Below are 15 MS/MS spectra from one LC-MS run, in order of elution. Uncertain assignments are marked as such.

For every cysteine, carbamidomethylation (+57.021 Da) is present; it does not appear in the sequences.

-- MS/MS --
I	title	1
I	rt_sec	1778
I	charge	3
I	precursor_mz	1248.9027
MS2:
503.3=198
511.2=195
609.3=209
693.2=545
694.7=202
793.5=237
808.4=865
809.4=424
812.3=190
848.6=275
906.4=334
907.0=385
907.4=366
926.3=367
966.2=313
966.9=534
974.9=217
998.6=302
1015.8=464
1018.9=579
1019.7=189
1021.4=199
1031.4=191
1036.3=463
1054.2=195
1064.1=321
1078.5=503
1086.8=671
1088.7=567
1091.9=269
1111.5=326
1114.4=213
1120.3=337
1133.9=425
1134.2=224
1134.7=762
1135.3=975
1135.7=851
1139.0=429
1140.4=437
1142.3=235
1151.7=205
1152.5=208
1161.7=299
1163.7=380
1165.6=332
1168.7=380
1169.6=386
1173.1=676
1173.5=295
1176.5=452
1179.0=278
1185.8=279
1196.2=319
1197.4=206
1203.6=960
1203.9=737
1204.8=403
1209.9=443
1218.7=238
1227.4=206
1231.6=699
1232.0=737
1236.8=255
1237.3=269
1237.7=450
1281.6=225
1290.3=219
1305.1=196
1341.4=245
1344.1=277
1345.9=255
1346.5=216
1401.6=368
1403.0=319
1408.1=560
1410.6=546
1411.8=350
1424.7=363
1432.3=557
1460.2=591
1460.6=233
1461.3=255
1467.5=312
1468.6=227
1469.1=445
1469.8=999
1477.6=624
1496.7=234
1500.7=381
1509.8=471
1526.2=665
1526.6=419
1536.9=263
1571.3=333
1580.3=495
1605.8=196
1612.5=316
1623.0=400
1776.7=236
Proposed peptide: EVNGSVSHDEIGDESKEVN[Deamidated]GGSTHKEVDDTQSTTR
Conf.: likely
Next best: EVNGSVSHDEIGDESKEVNGGSTHKEVDDTQ[Deamidated]STTR - unlikely
The doubt is over which residue is modified.
Labelled peaks for the first candidate:
ion	m/z
y6	693.2
y7	808.4
y7 isotope	809.4
b17 2+	907.0
y18 2+	966.9
y19 2+	1031.4
y29 3+ or b10	1054.2
b22 2+	1114.4
y21 2+	1139.0
y10	1151.7
y33 3+	1173.1
y22 2+	1203.6
y25 2+	1346.5
y26 2+	1410.6
b28 2+	1469.1
b29 2+	1526.6
y28 2+	1536.9
y29 2+	1580.3

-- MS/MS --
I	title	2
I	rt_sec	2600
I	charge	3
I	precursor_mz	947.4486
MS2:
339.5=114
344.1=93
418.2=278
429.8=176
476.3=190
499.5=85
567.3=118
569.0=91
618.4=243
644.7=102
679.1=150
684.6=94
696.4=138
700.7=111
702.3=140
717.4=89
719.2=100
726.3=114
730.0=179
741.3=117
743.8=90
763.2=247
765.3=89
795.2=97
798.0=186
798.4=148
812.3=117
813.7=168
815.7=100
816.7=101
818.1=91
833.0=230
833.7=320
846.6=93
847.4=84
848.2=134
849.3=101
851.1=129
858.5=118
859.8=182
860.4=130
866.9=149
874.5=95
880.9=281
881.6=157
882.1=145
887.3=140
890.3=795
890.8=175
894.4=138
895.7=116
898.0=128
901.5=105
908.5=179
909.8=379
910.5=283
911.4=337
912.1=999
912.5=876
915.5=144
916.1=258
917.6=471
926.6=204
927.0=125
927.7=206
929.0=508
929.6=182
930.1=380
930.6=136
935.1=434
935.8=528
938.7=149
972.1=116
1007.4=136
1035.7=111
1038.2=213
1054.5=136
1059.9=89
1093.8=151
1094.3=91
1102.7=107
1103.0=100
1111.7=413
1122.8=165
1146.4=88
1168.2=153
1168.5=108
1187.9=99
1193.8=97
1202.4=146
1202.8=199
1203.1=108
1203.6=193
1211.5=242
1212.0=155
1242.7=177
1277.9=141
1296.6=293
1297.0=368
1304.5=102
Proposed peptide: SPPIKESSESSLTEASSDQNFTVGEGR via the M+1 peak
Conf.: probable
Modifications: none; Formula: C117H187N33O49; Order taken from the database: S1-L12, T13-E14, S16-N20, T22-V23, G24-R27
Labelled peaks:
ion	m/z
y4	418.2
y6	618.4
y13 2+	684.6
y7	765.3
y9 or y19 2+	1007.4
b20 2+	1038.2
b21 2+	1111.7
b12	1242.7
y12	1296.6

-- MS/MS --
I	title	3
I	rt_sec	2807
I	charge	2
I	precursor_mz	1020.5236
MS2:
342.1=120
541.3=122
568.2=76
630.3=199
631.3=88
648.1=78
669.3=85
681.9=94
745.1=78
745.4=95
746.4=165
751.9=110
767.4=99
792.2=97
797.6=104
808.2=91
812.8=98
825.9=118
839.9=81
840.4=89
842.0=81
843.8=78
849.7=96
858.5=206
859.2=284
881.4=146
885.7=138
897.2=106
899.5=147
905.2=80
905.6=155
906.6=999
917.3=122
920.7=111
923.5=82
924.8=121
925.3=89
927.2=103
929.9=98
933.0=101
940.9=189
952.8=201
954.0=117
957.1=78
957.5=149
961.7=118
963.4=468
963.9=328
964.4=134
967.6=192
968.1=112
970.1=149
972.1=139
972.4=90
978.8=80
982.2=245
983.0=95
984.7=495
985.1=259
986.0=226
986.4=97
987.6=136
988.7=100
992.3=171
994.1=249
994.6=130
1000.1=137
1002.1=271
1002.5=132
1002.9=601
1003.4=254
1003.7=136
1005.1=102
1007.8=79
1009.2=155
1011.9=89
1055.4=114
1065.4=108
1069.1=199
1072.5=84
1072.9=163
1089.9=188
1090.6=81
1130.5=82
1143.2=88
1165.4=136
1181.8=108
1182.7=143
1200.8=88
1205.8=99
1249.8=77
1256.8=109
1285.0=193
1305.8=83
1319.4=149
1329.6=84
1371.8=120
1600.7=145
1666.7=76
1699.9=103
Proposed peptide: IQVVNDNGQN[Deamidated]VLDQQVQK
Conf.: possible
Next best: IQVVNDN[Deamidated]GQNVLDQQVQK - unlikely
The doubt is over which residue is modified.
Labelled peaks for the first candidate:
ion	m/z
y5	630.3
y5 isotope	631.3
b6	669.3
y6	745.4
b8	840.4
y7	858.5
y8	957.5
y17 2+	963.9
precursor-H2O 2+	1011.9
y9	1072.5
b11 or y10-H2O	1182.7
y10	1200.8
y12	1371.8
y14	1600.7
b15	1666.7
y15	1699.9

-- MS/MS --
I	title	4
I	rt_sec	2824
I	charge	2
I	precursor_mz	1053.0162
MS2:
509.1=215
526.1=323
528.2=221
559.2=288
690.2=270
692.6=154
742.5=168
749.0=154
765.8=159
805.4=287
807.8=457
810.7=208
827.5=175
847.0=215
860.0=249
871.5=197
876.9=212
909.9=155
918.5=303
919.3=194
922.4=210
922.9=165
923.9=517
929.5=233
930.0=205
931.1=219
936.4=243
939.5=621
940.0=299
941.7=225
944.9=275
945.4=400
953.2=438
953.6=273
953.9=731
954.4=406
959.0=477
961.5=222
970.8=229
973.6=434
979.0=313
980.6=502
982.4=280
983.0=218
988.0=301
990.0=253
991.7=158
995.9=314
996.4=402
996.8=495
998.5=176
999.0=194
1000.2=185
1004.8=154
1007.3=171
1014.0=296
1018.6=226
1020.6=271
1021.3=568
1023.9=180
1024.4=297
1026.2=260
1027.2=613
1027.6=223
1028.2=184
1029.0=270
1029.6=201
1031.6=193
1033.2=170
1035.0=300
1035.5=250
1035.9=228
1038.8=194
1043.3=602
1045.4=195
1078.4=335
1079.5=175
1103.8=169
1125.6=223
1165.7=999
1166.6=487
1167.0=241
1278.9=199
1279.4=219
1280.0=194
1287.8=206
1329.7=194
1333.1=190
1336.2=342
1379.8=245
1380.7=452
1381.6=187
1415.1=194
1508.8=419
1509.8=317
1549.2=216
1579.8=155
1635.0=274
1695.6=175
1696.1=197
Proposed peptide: AKPNDAETLSSSVDMSLSPR
Conf.: confident
Modifications: none; Formula: C86H145N25O34S; Order taken from the database: A1-K2, P3-D5, E7-L9, S11-V13, S16-R20
Labelled peaks:
ion	m/z
b5-NH3	509.1
b5	526.1
y5	559.2
y6	690.2
y7	805.4
b9-H2O	922.4
y18 2+	953.2
b10	1027.2
y10	1078.4
y10 isotope	1079.5
y11	1165.7
y11 isotope	1166.6
y14	1508.8
y14 isotope	1509.8
y15	1579.8

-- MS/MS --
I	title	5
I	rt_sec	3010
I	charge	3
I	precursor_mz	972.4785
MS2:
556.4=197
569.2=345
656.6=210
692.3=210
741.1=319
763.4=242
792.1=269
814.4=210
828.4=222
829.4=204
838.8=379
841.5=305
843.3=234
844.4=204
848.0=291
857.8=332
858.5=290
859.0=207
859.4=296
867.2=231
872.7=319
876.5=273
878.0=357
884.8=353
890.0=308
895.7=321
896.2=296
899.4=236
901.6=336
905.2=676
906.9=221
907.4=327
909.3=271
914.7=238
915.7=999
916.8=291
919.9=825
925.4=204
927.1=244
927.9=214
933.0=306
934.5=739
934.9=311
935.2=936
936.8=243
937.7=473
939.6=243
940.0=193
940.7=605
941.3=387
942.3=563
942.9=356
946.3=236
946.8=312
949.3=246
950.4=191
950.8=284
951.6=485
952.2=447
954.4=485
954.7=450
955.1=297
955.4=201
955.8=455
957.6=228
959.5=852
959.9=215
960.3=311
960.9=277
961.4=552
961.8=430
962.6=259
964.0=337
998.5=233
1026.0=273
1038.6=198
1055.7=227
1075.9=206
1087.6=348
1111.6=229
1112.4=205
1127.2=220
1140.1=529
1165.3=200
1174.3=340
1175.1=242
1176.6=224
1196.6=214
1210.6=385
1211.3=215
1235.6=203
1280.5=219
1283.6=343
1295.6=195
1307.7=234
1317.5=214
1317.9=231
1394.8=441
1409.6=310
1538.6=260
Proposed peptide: HNKPANSSNGSQNLSGSQTQQSMIGGRK via the M+2 peak
Conf.: unlikely
Labelled peaks:
ion	m/z
y8-H2O	858.5
y8	876.5
b18 2+	905.2
y18 2+	954.4
b19 2+	955.8
b22 2+	1127.2

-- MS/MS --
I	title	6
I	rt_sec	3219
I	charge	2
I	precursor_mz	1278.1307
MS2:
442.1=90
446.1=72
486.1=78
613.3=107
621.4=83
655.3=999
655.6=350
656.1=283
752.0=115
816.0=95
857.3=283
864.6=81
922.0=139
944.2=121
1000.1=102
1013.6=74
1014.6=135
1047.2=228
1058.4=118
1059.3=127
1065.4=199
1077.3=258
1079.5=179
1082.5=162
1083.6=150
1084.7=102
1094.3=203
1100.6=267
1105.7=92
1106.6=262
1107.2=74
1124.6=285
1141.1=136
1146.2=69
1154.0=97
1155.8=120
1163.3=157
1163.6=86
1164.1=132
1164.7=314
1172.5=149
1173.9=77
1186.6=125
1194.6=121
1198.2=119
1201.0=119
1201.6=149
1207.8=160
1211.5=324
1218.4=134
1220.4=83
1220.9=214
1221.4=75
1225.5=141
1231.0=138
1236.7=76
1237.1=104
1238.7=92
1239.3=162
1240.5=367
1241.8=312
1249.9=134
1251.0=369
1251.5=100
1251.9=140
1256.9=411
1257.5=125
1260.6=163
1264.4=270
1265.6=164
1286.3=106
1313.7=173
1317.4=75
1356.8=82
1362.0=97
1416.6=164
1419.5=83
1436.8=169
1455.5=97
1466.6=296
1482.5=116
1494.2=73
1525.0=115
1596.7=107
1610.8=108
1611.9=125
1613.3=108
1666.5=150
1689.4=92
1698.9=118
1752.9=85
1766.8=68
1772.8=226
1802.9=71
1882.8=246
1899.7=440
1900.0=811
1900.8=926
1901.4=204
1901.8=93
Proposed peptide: NVIIANSEGIQEADRSSDGFYIR via the M+1 peak
Conf.: likely
Labelled peaks:
ion	m/z
y5	655.3
y7	857.3
y16 2+	922.0
y8	944.2
y18-H2O 2+	1013.6
y9-H2O	1082.5
y9	1100.6
y22 2+	1220.9
b14-H2O	1436.8
b15	1610.8
b15 isotope	1611.9
b17-H2O	1766.8
b18	1900.0
b18 isotope	1900.8

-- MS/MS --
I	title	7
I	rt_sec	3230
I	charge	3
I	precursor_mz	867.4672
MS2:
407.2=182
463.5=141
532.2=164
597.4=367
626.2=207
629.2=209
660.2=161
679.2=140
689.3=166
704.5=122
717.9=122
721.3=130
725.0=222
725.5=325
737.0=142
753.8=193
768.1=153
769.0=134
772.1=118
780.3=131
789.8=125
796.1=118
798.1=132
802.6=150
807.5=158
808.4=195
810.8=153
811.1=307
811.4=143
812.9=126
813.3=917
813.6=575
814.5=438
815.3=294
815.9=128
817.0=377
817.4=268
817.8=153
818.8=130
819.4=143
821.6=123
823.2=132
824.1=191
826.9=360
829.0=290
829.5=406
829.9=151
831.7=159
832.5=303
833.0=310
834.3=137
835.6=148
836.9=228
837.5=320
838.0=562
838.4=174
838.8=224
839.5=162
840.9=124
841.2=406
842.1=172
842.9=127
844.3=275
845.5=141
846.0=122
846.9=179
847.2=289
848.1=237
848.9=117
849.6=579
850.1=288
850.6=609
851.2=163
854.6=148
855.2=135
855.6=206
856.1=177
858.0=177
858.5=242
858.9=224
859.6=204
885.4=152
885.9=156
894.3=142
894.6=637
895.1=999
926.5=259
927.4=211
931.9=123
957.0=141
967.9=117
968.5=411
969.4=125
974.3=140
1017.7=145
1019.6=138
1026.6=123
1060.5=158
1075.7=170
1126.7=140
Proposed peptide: R[Deamidated]PSANGTGILPSPTGPGILPSPAQGTR
Conf.: unlikely
Next best: R[Deamidated]PSANGTGLLPSPTGPGILPSPAQGTR - unlikely; RPSAN[Deamidated]GTGILPSPTGPGILPSPAQGTR - unlikely
Labelled peaks for the first candidate:
ion	m/z
y5	532.2
y12 2+	597.4
y6	629.2
b15 2+	704.5
y15 2+	725.0
y8	813.3
y17 2+	817.0
b18 2+	838.0
b19 2+	894.6
y9	926.5
b10	968.5
b10 isotope	969.4

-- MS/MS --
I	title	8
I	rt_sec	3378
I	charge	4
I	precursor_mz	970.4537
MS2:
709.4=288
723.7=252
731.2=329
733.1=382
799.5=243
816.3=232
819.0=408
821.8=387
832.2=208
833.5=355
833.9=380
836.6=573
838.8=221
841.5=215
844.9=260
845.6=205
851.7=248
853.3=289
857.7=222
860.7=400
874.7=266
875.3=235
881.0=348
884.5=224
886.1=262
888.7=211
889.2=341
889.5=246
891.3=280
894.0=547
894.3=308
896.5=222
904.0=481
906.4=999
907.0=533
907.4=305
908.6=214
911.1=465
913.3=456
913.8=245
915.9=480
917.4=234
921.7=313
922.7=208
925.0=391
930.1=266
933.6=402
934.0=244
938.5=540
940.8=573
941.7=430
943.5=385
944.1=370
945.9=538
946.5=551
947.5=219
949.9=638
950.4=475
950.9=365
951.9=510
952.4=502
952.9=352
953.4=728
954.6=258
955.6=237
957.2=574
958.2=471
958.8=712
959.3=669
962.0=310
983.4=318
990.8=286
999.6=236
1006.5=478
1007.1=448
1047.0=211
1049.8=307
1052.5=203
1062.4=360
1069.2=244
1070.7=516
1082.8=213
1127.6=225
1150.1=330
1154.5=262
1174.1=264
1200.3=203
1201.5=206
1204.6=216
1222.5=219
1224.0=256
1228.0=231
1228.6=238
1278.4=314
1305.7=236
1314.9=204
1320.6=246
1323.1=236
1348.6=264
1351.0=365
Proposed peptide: TLMM[Oxidation]SLQDDDQNAGTTQIIAKPTPNDDDTPFQPSR via the M+1 peak
Conf.: possible
Next best: TLM[Oxidation]MSLQDDDQNAGTTQIIAKPTPNDDDTPFQPSR via the M+1 peak - unlikely
The doubt is over which residue is modified.
Labelled peaks for the first candidate:
ion	m/z
y6	731.2
b17 2+	934.0
y17 2+	949.9
y18 2+	1006.5
b19 2+	1047.0
y9	1062.4
y19 2+	1070.7
b20 2+	1082.8
y22 2+	1200.3

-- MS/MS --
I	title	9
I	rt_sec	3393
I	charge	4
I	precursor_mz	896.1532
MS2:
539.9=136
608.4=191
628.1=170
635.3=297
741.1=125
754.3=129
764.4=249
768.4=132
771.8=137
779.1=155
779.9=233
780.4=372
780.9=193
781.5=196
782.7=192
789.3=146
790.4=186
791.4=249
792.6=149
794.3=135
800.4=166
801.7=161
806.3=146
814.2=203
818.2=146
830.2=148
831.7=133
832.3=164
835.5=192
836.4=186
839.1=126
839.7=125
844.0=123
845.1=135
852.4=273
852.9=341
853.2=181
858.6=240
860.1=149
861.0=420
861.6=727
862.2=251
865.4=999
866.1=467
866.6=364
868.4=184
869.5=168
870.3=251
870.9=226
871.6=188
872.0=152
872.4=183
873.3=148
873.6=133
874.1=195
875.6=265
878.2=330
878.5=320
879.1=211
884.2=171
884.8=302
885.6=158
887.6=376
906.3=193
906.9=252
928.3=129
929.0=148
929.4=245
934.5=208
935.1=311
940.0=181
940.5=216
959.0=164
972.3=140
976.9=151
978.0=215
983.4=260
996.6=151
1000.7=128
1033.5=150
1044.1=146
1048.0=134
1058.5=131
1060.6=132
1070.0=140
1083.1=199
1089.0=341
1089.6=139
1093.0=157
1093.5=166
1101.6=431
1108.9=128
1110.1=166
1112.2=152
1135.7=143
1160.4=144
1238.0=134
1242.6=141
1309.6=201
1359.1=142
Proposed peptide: AFFDVHDQEGSFPGGVHLEM[Oxidation]TGQNVTECVGGSR via the M+1 peak
Conf.: unlikely
Next best: AFFDVHDQEGSFPGGVHLEM[Oxidation]TGQ[Deamidated]NVTECVGGSR - unlikely; AFFDVHDQEGSFPGGVHLEM[Oxidation]TGQN[Deamidated]VTECVGGSR - unlikely
Labelled peaks for the first candidate:
ion	m/z
y6	635.3
y7	764.4
b7	832.3
y8	865.4
b9	1089.6

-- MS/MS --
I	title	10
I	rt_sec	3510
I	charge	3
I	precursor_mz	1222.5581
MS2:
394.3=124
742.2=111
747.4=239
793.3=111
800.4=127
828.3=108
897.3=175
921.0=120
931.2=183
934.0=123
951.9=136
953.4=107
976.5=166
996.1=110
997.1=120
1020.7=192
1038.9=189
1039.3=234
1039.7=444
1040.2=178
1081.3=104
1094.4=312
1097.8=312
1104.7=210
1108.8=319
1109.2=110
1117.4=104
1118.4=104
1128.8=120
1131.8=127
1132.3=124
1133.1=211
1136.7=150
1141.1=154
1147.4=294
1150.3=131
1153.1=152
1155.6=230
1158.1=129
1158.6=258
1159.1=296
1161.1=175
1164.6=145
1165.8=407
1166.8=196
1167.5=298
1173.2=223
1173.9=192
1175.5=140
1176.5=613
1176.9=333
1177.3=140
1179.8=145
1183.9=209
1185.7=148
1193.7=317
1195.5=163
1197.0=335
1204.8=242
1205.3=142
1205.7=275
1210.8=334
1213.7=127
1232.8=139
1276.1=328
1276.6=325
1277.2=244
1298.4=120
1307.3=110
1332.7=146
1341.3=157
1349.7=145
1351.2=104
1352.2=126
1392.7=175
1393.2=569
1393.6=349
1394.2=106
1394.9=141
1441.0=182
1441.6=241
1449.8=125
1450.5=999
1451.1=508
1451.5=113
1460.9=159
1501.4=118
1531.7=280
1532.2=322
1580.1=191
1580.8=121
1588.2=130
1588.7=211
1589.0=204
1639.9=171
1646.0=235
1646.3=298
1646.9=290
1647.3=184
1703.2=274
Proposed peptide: SSSIDNYNSFSISSVSENREETPN[Deamidated]GTDPFLKEN
Conf.: likely
Next best: SSSIDNYNSFSISSVSEN[Deamidated]REETPNGTDPFLKEN - unlikely
The doubt is over which residue is modified.
Labelled peaks for the first candidate:
ion	m/z
y6	747.4
y17 2+	996.1
y9	1020.7
y18 2+	1039.7
y29 3+	1097.8
y21 2+	1176.5
y32 3+	1193.7
y22 2+ or y11	1232.8
y23 2+	1276.1
y24 2+	1349.7
b25 2+	1352.2
y25 2+	1393.2
y26 2+	1450.5
b27-H2O 2+	1451.1
y27 2+	1532.2
y28 2+	1589.0
y29 2+	1646.3
y30 2+ or b31 2+	1703.2

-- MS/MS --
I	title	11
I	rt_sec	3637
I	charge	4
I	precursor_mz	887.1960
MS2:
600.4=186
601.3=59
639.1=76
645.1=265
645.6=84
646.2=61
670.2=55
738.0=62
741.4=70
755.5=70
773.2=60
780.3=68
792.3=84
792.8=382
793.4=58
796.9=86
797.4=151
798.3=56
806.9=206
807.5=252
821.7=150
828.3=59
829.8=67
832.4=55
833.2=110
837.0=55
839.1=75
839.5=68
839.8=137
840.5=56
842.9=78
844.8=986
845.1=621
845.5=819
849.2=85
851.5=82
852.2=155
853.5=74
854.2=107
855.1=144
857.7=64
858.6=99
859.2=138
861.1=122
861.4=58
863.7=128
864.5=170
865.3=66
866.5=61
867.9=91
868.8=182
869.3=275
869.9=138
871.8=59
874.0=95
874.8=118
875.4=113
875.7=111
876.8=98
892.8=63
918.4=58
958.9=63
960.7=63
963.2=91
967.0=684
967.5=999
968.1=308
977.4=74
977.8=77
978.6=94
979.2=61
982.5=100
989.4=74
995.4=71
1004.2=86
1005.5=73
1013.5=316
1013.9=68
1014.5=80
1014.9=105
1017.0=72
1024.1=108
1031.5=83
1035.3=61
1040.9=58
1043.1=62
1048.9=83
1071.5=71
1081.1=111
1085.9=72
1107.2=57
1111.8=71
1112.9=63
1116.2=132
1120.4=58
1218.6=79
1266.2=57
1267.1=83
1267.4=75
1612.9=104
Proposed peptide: LSLSSLGGNAIPQFNIPN[Deamidated]GAGTVAGEHPYGEHPSR
Conf.: likely
Next best: LSLSSLGGNAIPQFNIPNGAGTVAGEHPYGEHPSR via the M+1 peak - unlikely
From protein: Protein MEI2-like 5 (ML5, Q8VWF5)
Labelled peaks for the first candidate:
ion	m/z
y15 2+	797.4
y7-NH3	828.3
y7	845.5
y17 2+	861.4
y19 2+	967.5
y29 3+	982.5
b21 2+	1005.5
b11	1013.5
y20 2+	1024.1
y21 2+	1081.1
y33 3+	1116.2
y23 2+	1218.6
y24 2+	1267.1
b16	1612.9

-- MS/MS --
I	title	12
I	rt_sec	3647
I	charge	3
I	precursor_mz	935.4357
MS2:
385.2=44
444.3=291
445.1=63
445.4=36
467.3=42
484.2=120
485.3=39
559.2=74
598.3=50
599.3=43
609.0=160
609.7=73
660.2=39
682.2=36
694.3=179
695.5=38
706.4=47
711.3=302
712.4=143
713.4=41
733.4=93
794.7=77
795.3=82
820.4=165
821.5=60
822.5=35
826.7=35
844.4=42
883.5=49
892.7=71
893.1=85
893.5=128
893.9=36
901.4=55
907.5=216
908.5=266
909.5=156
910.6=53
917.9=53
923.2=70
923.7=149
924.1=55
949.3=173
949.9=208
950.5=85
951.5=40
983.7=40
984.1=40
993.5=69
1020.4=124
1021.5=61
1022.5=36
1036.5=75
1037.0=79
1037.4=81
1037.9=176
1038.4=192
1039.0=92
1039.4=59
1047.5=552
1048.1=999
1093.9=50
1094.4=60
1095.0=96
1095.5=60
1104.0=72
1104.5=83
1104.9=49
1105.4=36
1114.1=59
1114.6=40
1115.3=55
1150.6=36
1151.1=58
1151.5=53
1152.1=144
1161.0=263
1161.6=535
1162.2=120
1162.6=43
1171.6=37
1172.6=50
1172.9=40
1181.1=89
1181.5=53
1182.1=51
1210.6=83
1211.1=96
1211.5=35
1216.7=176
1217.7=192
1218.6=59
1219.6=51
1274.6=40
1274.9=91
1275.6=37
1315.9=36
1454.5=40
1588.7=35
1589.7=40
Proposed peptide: GAQQVNLPVPEGCTDPVAENFDPTAR + a sodium ion in place of a proton (+21.982 Da) (site open)
Conf.: probable
From protein: Ribulose bisphosphate carboxylase/oxygenase activase, chloroplastic (RCA, P10896)
Labelled peaks:
ion	m/z
b4	385.2
y4	444.3
y4 isotope	445.1
b5	484.2
b5 isotope	485.3
y5	559.2
b6	598.3
y11 2+	609.0
b7-NH3	694.3
b7-NH3 isotope	695.5
y6	706.4
b7	711.3
b7 isotope	712.4
b15 2+	795.3
y7	820.4
y7 isotope	821.5
b17 2+	893.1
b9	907.5
y8 or y17 2+	949.3
y9	1020.4
y9 isotope	1021.5
y19 2+	1047.5
y20-H2O 2+	1095.0
y20 2+	1104.5
y21-H2O 2+	1152.1
y21 2+	1161.0
b22 2+	1181.1
y22 2+	1210.6
y11	1216.7
y23 2+	1274.9
b15	1588.7
b15 isotope	1589.7

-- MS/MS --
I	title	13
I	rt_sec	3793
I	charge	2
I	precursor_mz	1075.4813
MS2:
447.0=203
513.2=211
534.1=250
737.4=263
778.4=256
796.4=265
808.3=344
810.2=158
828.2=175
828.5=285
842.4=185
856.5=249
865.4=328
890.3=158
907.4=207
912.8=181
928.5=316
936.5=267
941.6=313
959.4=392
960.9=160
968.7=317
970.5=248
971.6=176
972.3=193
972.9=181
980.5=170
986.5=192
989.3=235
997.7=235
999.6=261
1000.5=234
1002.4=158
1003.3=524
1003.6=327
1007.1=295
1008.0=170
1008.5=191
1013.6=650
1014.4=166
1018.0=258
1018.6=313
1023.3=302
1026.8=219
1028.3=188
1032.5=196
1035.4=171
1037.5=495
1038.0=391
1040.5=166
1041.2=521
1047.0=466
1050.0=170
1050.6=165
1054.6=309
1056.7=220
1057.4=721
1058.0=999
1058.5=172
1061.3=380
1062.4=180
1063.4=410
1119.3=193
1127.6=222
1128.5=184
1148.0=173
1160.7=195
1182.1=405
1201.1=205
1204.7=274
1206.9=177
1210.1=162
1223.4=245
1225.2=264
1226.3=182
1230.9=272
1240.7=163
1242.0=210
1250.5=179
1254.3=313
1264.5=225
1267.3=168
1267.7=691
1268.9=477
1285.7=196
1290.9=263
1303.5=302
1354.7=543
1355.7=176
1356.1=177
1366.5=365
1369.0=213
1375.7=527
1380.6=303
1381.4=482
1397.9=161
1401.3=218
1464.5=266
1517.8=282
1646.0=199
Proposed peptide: ELDFQYSPFSAQQ[Deamidated]SMQSR
Conf.: possible
Next best: ELDFQYSPFSAQQSMQ[Deamidated]SR - unlikely
The doubt is over which residue is modified.
Labelled peaks for the first candidate:
ion	m/z
y6	737.4
b6-H2O	778.4
b6	796.4
y7	865.4
y8	936.5
b8	980.5
y9	1023.3
b9	1127.6
b9 isotope	1128.5
y11	1267.7
b11	1285.7
y12	1354.7
y12 isotope	1355.7
y13	1517.8

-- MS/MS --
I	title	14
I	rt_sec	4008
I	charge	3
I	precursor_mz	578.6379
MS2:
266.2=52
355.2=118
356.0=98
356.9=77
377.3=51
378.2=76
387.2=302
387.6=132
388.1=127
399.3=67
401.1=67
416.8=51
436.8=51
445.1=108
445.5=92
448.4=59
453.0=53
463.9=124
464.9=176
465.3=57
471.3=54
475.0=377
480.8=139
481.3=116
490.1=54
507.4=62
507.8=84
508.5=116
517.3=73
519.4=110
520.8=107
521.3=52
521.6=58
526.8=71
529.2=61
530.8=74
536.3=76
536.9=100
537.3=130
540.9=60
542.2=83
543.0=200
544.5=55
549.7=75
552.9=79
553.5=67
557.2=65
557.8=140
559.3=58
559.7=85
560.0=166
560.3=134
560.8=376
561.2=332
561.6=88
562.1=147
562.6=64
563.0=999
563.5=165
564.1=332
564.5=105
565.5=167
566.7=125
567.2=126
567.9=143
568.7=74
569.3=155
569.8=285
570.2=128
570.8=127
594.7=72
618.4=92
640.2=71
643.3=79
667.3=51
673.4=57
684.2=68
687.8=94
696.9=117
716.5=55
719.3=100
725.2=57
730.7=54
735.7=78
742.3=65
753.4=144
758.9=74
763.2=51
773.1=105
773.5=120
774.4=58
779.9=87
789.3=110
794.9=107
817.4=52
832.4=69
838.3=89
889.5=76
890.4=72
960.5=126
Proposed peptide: YVDEVIIGAPWEVSR via the M+1 peak
Conf.: likely
Labelled peaks:
ion	m/z
b3	378.2
y6 2+	387.2
b8 2+	445.5
b9 2+	480.8
y9 2+	507.8
b6	719.3
y6	773.5
y6 isotope	774.4
b14 2+	779.9
b7	832.4
b8	889.5
b9	960.5

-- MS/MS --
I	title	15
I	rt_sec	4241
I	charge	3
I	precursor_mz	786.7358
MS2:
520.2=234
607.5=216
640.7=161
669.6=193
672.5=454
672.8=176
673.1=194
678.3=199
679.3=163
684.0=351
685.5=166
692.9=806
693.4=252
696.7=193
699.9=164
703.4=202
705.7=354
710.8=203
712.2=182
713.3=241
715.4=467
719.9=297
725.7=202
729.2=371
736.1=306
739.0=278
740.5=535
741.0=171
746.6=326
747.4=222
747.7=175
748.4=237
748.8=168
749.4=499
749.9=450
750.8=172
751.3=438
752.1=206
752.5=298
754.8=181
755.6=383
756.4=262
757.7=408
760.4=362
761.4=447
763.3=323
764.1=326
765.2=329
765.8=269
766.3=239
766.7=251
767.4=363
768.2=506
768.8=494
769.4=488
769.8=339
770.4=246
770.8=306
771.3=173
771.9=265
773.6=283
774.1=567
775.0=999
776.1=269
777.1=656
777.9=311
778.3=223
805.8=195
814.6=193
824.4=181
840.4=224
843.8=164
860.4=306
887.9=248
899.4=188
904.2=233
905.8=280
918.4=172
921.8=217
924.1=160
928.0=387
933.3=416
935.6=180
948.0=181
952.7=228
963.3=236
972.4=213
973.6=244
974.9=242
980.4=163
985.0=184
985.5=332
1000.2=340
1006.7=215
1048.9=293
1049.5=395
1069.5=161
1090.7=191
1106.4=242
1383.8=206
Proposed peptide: ALCEKDSLPEAVALLDEIENK via the M+1 peak
Conf.: confident
Modifications: only the fixed ones; Formula: C101H169N25O37S; Order taken from the database: A1-P9, E10-A13, L15-E17, I18-E19, N20-K21
Labelled peaks:
ion	m/z
y12 2+	672.5
b13 2+	692.9
b14 2+	749.4
y7	860.4
b17 2+	928.0
y8	973.6
b19 2+	1049.5

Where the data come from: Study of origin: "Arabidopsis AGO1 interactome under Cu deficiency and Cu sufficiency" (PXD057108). Source species: Arabidopsis thaliana. The sample: strain: Col-0; material: seedlings; time: 12 days growth; extract: Strep-Tactin affinity purification of TST-AGO1 complexes. Peptides were generated by digestion with trypsin. The spectra come from Orbitrap Fusion, and fragmentation was by CID. The fragment scans are low resolution (about ±0.5 m/z).